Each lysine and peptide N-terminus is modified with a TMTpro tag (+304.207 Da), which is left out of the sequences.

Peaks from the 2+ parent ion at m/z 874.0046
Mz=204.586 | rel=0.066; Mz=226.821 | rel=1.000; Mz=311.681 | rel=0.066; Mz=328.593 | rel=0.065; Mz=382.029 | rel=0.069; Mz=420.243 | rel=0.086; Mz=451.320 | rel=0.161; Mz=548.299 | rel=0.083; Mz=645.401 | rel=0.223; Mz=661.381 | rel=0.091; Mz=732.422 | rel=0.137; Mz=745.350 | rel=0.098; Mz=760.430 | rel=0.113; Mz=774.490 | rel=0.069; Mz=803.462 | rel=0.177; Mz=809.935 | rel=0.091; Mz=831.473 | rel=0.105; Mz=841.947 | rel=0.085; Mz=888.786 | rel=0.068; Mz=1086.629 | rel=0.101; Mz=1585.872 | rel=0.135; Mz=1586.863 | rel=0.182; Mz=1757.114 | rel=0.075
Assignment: DQLAAIADGHK
ID confidence: very high, 99%
Competing matches: -
PTMs: only the fixed ones; Elemental formula: C64[13C]14H129N17[15N]4O23; Theoretical neutral mass: 1745.9921 Da; Bonds covered: 9 of 10; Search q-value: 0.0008; From protein: Aconitate hydratase A (leuC, Q6MJJ3); Measured neutral mass: 1745.995 Da; Order taken from the database: G9-H10
Fragment assignments: 451.32 (y1), 645.40 (y3), 760.43 (y4), 831.47 (y5), 1086.63 (y8), 420.24 (b1), 548.30 (b2), 661.38 (b3), 732.42 (b4), 803.46 (b5)

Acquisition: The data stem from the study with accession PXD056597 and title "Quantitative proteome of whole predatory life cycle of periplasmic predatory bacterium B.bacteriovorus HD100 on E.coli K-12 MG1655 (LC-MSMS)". In terms of species, the sample is from Bdellovibrio bacteriovorus HD100. The sample: strain: HD100 and K-12 MG1655; material: cell pellet; genotype: wild type; medium: Ca/HEPES buffer. Digestion protease: trypsin. The instrument used was Orbitrap Fusion Lumos.